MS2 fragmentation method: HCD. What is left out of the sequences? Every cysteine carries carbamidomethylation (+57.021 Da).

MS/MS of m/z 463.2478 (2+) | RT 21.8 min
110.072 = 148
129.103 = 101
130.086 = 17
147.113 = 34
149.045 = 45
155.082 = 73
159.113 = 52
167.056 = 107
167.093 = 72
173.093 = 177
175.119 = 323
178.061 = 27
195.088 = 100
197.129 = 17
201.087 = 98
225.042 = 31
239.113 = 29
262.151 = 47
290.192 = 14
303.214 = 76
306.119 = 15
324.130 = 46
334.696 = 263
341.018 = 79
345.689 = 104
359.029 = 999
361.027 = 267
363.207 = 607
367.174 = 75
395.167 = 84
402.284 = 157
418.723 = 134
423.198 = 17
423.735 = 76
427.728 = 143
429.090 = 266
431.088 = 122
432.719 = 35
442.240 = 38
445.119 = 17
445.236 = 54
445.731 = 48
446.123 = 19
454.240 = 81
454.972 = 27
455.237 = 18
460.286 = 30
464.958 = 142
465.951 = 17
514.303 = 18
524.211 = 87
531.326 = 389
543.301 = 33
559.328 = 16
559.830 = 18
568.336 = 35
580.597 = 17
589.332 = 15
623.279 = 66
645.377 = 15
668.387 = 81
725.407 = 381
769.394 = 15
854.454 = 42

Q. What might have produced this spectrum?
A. AEGHEVKR (confidence 99%)

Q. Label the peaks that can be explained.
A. y6²⁺ (363.207), y4 (531.326), y6 (725.407), y1 (175.119), y5²⁺ (334.696), a2 (173.093), y3 (402.284), H immonium (110.072), y7²⁺ (427.728), y7-H2O²⁺ (418.723), int. GH (195.088), b2 (201.087), b5 (524.211), b4 (395.167), y5 (668.387), precursor-H2O²⁺ (454.240), y2 (303.214), a4 (367.174), int. GH-CO (167.093), b6 (623.279), int. EGH (324.130), y7 (854.454), y4-NH3 (514.303), int. GHEV (423.198), int. EGH-H2O (306.119)

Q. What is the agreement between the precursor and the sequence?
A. By calculation the m/z is 463.2461, which means an error of +3.6 ppm.

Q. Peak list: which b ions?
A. b2, b4, b5 and b6.

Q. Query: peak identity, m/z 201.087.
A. The signal at m/z 201.087 corresponds to b2, namely the first 2 residues (AE), charge 1+.